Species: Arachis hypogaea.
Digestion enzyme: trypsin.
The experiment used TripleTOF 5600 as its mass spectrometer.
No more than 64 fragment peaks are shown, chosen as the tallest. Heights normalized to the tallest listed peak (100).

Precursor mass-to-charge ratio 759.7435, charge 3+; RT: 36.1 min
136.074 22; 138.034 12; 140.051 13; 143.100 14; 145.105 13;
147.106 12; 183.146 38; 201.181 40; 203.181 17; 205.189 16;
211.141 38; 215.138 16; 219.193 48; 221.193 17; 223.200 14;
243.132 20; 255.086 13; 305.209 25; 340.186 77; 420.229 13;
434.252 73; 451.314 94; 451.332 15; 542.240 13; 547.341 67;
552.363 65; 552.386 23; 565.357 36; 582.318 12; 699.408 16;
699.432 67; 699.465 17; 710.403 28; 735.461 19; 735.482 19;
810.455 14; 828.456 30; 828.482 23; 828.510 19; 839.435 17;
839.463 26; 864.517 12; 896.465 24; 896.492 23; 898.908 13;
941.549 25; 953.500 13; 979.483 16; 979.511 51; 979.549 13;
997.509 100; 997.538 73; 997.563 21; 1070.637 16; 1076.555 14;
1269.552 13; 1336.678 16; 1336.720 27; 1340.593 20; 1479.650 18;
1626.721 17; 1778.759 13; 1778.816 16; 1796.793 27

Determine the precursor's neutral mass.
Using (m/z − 1.00728) × 3, the mass is 2276.209 Da.

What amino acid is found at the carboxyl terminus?
Lysine [K].

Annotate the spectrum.
997.509 is b6 | 451.314 is y1 | 340.186 is int(PLE) | 434.252 is b1 | 699.432 is y3 | 547.341 is b2 | 552.363 is y2 | 979.511 is b6-H2O | 710.403 is b3 | 941.549 is y5 | 305.209 is tag ion | 896.465 is b5 | 828.482 is y4 | 136.074 is imm Y | 839.435 is b4 | 1336.678 is b9 | 1076.555 is b7-H2O | 810.455 is y4-H2O

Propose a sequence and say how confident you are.
(+304.21)-EIYEGTPLEIEFTK(+304.21)
Confidence: near certain, 99%
Alternatives: none close

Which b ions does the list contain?
b1, b2, b3, b4, b5, b6 and b9.

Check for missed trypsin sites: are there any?
None were missed.